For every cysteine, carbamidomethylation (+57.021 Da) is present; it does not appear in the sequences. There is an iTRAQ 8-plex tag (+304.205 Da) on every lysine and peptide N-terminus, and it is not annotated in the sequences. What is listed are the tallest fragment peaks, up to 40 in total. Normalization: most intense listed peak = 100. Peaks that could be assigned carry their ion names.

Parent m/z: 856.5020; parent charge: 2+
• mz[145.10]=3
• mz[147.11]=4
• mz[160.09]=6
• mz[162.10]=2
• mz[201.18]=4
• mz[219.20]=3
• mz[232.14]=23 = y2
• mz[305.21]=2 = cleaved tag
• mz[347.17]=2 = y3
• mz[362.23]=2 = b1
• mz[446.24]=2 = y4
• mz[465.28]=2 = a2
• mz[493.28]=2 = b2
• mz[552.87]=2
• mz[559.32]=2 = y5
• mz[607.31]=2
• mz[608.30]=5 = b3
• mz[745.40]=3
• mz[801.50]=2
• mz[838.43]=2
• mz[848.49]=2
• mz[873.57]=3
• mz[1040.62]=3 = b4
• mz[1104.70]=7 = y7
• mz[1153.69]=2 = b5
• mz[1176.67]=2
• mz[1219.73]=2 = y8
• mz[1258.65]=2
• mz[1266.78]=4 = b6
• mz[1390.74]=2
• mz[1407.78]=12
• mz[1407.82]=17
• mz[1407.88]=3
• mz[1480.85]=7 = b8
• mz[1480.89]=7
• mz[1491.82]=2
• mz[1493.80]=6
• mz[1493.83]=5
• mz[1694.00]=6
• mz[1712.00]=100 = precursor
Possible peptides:
1) GMDKLIVDGR: 99%
PTMs: only the fixed ones; Matched intensity: 62%; Bonds covered: 8 of 9; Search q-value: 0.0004; Protein: T-complex protein 1 subunit eta (Cct7, P80313); Location: 44-53; Residues whose order the peaks leave open: G9-R10

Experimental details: In terms of species, the sample is from Mus musculus. Protease used: trypsin. Note that the instrument was TripleTOF 5600.